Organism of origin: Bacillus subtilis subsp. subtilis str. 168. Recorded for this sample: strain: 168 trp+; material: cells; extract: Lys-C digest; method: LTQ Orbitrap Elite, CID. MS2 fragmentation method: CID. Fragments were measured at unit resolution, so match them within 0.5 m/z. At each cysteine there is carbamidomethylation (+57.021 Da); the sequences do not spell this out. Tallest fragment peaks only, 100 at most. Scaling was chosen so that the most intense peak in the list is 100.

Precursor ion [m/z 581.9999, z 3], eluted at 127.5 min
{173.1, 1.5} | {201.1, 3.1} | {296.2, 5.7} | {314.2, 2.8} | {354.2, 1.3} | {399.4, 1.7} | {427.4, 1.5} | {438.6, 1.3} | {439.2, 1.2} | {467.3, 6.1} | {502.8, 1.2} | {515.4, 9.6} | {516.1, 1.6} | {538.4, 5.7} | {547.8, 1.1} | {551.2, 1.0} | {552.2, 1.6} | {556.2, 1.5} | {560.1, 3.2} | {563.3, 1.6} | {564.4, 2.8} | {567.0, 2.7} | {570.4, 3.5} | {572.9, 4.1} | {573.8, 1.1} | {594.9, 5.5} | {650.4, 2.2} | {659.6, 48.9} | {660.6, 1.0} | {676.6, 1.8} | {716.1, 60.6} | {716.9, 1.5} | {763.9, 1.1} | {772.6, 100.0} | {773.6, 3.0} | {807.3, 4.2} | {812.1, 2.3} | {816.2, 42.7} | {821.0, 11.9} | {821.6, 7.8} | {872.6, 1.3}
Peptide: LSLIELAQSISENAKK, confident, 99%
Modifications: none
Bond coverage: 5 of 15
Measured neutral mass: 1742.978 Da
What each peak is:
594.9: y11++
659.6: y12++
716.1: y13++
772.6: y14++
515.4: y14+++
816.2: y15++
201.1: b2
314.2: b3
650.4: y12-H2O++
296.2: b3-H2O